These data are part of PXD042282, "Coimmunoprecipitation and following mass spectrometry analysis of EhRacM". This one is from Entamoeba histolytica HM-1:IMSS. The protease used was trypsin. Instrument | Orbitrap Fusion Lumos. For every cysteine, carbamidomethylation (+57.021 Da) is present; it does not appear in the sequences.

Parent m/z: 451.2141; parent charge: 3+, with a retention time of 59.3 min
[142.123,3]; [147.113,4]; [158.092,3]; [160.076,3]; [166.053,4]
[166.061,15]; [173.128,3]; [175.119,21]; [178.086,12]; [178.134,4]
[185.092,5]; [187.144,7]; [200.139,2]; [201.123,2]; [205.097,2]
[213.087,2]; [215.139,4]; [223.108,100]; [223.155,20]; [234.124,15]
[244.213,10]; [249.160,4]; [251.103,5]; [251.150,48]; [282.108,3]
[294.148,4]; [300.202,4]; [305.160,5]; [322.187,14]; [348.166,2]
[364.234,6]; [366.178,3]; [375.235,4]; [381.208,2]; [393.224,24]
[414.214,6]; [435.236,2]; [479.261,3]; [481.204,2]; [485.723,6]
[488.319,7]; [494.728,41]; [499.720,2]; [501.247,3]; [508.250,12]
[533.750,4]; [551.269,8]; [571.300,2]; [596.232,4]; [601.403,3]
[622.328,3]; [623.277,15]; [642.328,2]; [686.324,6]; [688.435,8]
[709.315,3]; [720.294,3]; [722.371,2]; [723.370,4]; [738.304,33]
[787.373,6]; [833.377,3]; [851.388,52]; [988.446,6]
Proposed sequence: SYLHLDDDAFR
P(correct): 99%
PTMs: none | Theoretical neutral mass: 1350.6204 Da | Mass error: +0.0 ppm | Explained intensity: 71% | Backbone bonds with an ion: 9 of 10 | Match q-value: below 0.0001 | Protein match: Uncharacterized protein (EHI_023330, C4LUP4) | Position in protein: 851-861 | Measured neutral mass: 1350.620 Da | Residues whose order the peaks leave open: S1-Y2
Annotated peaks: 175.119: y1 | 322.187: y2 | 393.224: y3 | 508.250: y4 | 623.277: y5 | 738.304: y6 | 851.388: y7 | 988.446: y8 | 494.728: y8++ | 551.269: y9++ | 251.103: b2 | 501.247: b4 | 158.092: y1-NH3 | 305.160: y2-NH3 | 720.294: y6-H2O | 833.377: y7-H2O | 485.723: y8-H2O++ | 223.108: a2 | 223.155: int(LH-CO) | 251.150: int(LH) | 364.234: int(LHL) | 366.178: int(HLD) | 414.214: int(YLH) | 479.261: int(LHLD) | 481.204: int(HLDD)